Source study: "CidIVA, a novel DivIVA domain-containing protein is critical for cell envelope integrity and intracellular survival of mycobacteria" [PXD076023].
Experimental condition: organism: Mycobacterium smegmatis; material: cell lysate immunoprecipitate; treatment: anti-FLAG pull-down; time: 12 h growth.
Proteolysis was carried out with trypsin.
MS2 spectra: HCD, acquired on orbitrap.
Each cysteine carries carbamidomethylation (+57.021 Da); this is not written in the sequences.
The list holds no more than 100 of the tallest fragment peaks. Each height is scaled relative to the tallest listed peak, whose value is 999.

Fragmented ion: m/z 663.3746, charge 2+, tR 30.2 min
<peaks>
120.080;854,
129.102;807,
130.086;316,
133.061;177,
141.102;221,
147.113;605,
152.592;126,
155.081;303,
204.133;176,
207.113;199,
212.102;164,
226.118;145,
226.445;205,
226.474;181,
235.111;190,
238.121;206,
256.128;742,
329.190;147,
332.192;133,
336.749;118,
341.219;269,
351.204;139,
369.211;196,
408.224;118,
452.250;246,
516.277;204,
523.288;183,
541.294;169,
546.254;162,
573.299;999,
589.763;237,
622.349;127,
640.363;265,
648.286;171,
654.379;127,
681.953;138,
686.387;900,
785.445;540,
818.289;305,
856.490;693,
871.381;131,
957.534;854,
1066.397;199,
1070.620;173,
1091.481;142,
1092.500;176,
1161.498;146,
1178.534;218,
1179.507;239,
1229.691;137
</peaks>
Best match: PGTLTAVIGPSGAGK
P(correct): 99%
Modifications: none
Molecular formula: C58H100N16O19
Explained intensity: 64%
Precursor neutral mass: 1324.735 Da
Interpreted peaks: y1-H2O at 129.102 | y1-NH3 at 130.086 | y1 at 147.113 | b2 at 155.081 | y2 at 204.133 | b3-H2O at 238.121 | b3 at 256.128 | y4 at 332.192 | a4 at 341.219 | b4-H2O at 351.204 | b4 at 369.211 | b5-H2O at 452.250 | y6 at 516.277 | b6-H2O at 523.288 | b6 at 541.294 | y7 at 573.299 | b7-H2O at 622.349 | b7 at 640.363 | prec-H2O^2 at 654.379 | y8 at 686.387 | y9 at 785.445 | y10 at 856.490 | y11 at 957.534 | y12 at 1070.620